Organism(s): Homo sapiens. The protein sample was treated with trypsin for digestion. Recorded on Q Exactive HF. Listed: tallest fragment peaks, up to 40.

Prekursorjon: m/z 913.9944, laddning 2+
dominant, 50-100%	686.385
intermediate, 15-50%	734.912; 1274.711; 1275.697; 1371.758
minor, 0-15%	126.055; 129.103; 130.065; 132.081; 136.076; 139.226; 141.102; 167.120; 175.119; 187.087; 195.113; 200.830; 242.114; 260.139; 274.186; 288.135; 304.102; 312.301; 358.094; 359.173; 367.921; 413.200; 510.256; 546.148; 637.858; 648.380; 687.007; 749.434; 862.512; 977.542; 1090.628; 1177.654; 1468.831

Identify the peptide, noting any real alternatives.
TWAPPPSIDLTNFLVR
Confidence: near certain, 99%

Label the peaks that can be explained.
[(167.120, "int. PP-28"), (175.119, "y1"), (195.113, "int. PP"), (260.139, "a2"), (274.186, "y2"), (288.135, "b2"), (359.173, "b3"), (413.200, "int. PSID"), (510.256, "int. PPSID"), (637.858, "y11^2+"), (648.380, "y5"), (686.385, "y12^2+"), (734.912, "y13^2+"), (749.434, "y6"), (862.512, "y7"), (977.542, "y8"), (1090.628, "y9"), (1177.654, "y10"), (1274.711, "y11"), (1371.758, "y12"), (1468.831, "y13")]